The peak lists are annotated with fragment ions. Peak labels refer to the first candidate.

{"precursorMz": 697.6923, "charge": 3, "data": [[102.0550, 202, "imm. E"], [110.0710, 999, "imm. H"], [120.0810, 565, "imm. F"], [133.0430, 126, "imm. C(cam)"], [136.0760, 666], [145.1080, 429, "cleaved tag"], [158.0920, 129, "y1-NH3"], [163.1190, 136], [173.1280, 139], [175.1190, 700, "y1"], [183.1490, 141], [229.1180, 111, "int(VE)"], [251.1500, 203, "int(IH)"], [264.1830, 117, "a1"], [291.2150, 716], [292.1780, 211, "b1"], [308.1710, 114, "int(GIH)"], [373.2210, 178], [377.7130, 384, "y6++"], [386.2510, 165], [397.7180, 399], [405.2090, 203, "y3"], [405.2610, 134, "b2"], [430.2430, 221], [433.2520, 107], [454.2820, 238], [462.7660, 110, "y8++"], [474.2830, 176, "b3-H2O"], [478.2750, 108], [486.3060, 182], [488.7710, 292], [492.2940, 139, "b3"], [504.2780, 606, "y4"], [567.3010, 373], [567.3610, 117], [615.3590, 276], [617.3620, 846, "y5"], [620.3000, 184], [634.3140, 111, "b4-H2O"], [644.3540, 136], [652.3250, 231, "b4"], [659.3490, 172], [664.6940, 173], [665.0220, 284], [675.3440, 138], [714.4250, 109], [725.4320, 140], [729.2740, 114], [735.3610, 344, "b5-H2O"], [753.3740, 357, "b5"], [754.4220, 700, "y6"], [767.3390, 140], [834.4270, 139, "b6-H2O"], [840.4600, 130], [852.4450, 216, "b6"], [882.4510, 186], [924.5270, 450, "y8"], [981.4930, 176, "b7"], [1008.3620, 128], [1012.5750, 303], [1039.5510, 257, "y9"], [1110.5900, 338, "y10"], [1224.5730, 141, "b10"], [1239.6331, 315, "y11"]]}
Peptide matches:
  (itraq4)-FLSC(cam)TVEADGIHLVTER | 0.99
Modifications: an iTRAQ 4-plex tag on the N-terminus and carbamidomethylation on C4
Monoisotopic mass: 2090.0588 Da
Precursor mass error: -1.8 ppm
Matched intensity: 60%
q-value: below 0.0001
Neutral mass: 2090.055 Da
Residues whose order the peaks leave open: T15-E16

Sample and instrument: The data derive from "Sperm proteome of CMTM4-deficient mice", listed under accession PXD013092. Sample: Mus musculus. Experimental condition: material: sperm; itraq mix: Cmtm4 knockout and wild type. The protease here was trypsin. Instrument used: Q Exactive.